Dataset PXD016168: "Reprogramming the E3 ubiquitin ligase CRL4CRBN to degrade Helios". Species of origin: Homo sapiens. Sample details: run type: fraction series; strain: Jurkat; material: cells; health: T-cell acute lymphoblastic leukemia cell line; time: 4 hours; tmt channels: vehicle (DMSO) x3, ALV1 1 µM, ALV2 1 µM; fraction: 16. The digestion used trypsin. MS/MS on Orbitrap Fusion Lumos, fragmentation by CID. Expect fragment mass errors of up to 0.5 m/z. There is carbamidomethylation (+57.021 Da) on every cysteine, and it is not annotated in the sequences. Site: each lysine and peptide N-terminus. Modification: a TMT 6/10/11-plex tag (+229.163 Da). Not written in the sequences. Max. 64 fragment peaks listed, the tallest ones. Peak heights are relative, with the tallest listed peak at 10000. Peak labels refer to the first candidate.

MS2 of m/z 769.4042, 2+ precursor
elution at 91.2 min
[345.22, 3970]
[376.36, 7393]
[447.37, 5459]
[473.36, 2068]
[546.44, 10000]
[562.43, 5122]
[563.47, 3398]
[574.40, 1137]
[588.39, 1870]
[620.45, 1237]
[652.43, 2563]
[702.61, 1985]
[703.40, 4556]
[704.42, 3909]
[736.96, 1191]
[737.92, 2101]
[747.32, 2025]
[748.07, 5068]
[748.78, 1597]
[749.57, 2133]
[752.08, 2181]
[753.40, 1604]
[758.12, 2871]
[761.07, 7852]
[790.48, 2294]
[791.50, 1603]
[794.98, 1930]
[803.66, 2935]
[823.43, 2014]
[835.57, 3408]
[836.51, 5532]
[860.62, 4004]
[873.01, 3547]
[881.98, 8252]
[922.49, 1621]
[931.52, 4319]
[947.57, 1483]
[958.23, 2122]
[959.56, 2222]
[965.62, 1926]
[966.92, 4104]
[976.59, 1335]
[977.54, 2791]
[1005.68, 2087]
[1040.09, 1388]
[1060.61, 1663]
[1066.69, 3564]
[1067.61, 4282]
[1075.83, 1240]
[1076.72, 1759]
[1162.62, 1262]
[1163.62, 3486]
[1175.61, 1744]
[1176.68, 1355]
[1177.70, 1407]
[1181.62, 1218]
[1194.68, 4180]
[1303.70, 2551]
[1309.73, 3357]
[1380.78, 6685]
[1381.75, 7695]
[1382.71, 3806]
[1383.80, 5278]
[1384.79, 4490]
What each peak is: 345.22 is b1, 376.36 is y1, 473.36 is b2, 546.44 is a3, 562.43 is y2, 574.40 is b3, 588.39 is y7-H2O(2+), 703.40 is b4, 790.48 is b5, 835.57 is y4, 947.57 is y5-NH3, 959.56 is b6-NH3, 976.59 is b6, 1162.62 is b7, 1175.61 is y7-H2O
Putative peptide: DQTESWWK (confidence 99%)
PTMs: only the fixed ones; Formula: C65[13C]8H106N14[15N]2O20; Calculated mass: 1536.7978 Da; Mass error: -2.6 ppm; Share of listed intensity explained: 24%; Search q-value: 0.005; Protein match: Bifunctional 3'-5' exonuclease/ATP-dependent helicase WRN (WRN, Q14191); Location: 1009-1016; Precursor neutral mass: 1536.794 Da